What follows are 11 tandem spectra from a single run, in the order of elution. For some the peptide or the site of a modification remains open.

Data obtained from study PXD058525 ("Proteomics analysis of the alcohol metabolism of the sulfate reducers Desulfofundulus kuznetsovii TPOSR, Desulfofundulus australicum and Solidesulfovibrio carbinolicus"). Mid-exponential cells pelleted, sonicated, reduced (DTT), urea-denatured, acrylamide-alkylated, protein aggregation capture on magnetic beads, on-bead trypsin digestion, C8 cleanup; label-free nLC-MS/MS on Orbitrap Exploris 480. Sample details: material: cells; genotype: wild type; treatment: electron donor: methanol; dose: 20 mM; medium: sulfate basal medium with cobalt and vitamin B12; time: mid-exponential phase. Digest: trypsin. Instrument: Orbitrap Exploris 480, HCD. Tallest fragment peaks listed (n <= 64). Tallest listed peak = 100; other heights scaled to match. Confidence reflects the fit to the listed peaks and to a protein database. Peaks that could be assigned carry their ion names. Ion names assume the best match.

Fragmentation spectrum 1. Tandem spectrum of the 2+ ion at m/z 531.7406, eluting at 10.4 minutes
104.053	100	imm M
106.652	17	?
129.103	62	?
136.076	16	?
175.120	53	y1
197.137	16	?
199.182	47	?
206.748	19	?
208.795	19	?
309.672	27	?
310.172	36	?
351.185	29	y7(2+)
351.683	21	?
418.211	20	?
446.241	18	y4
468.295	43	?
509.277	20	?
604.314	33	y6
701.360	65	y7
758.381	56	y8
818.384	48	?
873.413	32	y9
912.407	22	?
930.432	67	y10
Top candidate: MGDGPASEAAR isolated at M+1 99%
Mods: none
Calculated mass: 1060.4608 Da

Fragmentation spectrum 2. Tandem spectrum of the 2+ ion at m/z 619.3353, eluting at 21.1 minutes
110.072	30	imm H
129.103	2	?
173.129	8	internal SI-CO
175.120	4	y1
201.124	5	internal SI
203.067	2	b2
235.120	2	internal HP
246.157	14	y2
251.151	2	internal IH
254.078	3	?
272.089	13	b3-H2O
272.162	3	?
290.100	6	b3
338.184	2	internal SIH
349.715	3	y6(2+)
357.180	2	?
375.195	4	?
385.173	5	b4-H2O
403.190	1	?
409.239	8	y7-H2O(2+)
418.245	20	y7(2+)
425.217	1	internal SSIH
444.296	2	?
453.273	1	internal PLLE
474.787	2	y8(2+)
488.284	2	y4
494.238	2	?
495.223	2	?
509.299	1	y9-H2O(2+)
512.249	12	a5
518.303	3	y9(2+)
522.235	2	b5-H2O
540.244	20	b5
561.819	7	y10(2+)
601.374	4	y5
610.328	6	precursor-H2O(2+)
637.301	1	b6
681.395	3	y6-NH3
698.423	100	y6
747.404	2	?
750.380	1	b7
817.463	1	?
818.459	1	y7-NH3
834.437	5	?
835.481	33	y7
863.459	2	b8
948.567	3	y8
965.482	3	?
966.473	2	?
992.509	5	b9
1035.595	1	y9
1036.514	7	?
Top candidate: DSSIHPLLEAR 99%
Mods: none
Calculated mass: 1236.6463 Da

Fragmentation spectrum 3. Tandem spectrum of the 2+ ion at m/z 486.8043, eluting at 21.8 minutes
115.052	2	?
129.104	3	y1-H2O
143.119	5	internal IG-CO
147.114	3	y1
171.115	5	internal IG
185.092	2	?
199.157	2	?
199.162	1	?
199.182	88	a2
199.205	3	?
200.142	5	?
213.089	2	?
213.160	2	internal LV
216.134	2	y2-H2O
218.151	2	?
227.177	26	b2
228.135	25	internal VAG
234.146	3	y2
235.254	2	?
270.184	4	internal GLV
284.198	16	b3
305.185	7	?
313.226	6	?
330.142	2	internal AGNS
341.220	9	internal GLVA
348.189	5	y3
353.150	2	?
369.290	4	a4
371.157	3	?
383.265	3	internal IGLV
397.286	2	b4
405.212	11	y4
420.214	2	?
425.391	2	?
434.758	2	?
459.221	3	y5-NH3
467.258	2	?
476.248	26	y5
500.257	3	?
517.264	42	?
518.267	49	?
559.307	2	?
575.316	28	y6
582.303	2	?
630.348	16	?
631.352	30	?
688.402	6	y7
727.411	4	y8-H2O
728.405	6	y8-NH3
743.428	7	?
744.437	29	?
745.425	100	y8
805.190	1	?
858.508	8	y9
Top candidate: LIGLVAGNSK isolated at M+1 99%
Mods: none
Calculated mass: 970.5811 Da

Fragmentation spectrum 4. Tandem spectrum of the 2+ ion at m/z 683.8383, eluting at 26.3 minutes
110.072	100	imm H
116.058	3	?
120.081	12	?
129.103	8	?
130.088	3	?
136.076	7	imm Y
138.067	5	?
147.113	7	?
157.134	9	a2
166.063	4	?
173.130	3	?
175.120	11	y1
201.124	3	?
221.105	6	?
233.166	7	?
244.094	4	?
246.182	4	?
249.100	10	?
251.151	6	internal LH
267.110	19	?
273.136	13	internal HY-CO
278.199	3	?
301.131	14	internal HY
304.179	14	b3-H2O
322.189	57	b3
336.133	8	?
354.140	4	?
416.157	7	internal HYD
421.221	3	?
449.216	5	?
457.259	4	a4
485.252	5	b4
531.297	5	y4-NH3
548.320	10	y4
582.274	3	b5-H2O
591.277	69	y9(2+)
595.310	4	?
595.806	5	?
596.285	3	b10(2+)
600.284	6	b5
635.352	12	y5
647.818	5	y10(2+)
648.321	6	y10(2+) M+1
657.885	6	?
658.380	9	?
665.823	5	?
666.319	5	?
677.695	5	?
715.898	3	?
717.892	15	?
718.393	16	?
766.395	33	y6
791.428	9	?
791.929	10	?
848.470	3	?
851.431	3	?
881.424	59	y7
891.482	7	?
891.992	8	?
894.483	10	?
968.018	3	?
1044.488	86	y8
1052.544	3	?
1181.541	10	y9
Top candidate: ALHYDMSPLYR isolated at M+1 99%
Mods: none
Calculated mass: 1364.6547 Da

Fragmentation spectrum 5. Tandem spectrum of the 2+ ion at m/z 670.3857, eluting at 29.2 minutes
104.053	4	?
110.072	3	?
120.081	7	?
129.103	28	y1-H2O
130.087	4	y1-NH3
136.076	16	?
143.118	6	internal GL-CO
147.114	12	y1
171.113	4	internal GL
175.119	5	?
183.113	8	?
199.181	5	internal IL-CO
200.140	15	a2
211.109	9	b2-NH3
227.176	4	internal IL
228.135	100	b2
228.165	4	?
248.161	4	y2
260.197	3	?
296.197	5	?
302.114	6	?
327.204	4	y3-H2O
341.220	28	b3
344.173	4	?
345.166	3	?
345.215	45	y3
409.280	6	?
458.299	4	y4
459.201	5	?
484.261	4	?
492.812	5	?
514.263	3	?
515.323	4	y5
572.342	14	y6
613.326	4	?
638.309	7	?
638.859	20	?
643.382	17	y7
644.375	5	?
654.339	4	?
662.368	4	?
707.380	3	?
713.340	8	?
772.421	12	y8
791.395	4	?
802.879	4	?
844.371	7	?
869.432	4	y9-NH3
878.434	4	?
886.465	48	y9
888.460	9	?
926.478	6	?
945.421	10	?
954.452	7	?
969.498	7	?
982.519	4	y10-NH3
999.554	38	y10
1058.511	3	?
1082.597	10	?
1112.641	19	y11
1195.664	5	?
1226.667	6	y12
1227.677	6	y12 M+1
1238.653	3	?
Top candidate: INILNEAGGLPTK 99%
Mods: none
Calculated mass: 1338.7507 Da

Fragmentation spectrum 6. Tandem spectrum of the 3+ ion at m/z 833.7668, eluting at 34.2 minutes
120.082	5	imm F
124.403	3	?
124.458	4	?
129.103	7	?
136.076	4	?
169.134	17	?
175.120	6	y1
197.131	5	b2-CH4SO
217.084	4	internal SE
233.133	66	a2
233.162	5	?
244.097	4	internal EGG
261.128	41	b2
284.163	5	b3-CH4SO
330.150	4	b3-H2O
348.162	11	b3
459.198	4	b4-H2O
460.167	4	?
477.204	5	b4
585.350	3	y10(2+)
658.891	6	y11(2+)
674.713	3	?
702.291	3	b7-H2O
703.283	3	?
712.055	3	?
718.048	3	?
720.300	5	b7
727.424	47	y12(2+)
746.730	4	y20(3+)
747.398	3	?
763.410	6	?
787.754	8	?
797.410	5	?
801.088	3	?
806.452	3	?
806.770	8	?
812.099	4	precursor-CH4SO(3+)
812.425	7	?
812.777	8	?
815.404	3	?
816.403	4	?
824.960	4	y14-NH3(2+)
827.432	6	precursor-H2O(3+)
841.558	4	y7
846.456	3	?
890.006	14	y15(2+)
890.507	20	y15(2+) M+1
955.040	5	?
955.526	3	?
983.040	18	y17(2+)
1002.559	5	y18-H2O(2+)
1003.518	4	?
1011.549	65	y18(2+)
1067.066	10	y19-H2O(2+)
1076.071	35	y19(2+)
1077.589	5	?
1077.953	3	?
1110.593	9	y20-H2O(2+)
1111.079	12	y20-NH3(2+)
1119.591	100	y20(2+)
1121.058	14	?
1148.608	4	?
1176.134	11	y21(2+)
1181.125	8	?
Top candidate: M[Oxidation]LSEGGEIPDHFGRDEVLVILR isolated at M+1 99%
Mods: oxidation on M1
Calculated mass: 2497.2635 Da

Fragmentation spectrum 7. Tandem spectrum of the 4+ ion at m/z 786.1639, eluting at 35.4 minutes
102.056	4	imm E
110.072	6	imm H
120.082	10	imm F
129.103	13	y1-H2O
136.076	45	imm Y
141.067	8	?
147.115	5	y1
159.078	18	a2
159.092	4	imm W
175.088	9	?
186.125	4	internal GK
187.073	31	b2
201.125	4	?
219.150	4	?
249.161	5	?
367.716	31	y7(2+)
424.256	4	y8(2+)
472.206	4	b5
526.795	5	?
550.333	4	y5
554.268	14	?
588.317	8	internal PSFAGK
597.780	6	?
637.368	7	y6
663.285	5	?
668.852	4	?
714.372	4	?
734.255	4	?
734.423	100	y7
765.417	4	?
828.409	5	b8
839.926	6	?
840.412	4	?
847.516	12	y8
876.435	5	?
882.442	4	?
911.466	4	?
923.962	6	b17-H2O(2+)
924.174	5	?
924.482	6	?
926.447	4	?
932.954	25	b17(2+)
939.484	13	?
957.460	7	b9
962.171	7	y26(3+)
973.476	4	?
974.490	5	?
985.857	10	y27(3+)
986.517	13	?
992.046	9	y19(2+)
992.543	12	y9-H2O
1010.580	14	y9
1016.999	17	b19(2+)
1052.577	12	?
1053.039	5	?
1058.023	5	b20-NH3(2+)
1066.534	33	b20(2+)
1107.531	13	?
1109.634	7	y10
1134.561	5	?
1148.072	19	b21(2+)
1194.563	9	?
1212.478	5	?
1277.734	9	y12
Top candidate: GEADVDKLEW[Oxidation]GALNVHNPAVYLPSFAGKK 85% or none of these 15%
Mods: oxidation on W10
Calculated mass: 3140.5931 Da

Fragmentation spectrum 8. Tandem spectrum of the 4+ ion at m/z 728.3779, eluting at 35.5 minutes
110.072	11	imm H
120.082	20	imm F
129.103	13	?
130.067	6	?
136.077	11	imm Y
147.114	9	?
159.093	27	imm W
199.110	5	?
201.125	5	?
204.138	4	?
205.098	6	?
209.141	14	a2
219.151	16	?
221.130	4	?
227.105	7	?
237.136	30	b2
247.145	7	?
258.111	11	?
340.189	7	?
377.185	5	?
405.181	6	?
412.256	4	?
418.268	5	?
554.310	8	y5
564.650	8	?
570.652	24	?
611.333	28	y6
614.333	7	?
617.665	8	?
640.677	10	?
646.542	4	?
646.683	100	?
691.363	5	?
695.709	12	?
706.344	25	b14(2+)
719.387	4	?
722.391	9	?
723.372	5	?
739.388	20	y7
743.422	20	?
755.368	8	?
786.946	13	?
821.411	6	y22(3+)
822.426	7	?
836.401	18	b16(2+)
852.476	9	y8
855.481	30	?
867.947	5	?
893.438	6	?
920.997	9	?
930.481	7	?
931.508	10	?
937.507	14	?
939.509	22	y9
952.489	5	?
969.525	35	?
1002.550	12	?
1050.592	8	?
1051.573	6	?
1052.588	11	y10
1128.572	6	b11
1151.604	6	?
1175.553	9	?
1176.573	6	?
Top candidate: HVPGGPDHFLAPADPYWLSLQGPQGPR isolated at M+1 90%
Mods: none
Calculated mass: 2908.4409 Da

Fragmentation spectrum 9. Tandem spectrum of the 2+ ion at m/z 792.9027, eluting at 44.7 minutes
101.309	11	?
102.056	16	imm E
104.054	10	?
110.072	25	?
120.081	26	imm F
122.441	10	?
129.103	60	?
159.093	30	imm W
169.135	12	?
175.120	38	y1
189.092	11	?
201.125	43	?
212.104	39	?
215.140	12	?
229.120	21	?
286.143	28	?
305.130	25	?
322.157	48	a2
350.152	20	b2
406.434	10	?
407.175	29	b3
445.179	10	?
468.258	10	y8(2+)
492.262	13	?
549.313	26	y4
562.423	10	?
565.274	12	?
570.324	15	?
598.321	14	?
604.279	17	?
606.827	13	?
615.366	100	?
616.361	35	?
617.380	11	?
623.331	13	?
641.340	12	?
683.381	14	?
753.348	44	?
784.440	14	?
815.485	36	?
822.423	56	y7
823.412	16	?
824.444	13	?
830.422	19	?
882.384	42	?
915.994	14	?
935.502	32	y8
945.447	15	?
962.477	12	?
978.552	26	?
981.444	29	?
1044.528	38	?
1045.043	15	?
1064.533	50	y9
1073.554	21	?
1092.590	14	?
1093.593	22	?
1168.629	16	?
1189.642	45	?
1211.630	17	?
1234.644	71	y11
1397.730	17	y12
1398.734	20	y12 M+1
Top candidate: WYGIELSADNFLR isolated at M+1 99%
Mods: none
Calculated mass: 1582.7780 Da

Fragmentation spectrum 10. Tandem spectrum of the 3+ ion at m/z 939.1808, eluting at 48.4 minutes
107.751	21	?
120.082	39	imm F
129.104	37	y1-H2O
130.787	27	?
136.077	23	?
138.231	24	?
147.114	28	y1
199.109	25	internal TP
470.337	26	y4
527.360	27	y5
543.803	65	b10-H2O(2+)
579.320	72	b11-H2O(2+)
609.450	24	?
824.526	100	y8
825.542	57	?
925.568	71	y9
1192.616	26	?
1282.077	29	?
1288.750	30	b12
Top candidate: RTGLSVEFLTALEEEDVTPSIGPLLK isolated at M+1 60% or none of these 40%

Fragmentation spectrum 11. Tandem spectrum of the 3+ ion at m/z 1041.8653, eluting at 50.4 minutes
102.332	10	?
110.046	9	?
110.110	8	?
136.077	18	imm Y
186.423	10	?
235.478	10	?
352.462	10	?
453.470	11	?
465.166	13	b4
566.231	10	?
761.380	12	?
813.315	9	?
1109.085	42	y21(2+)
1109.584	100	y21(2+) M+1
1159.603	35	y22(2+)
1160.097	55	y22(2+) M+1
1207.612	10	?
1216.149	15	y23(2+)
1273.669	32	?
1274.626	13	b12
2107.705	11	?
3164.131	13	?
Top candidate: GDYEINITPGLTGGLASMLALSDRFPEER isolated at M+1 45% or GDYEIN[Deamidated]ITPGLTGGLASMLALSDRFPEER 15% or none of these 40%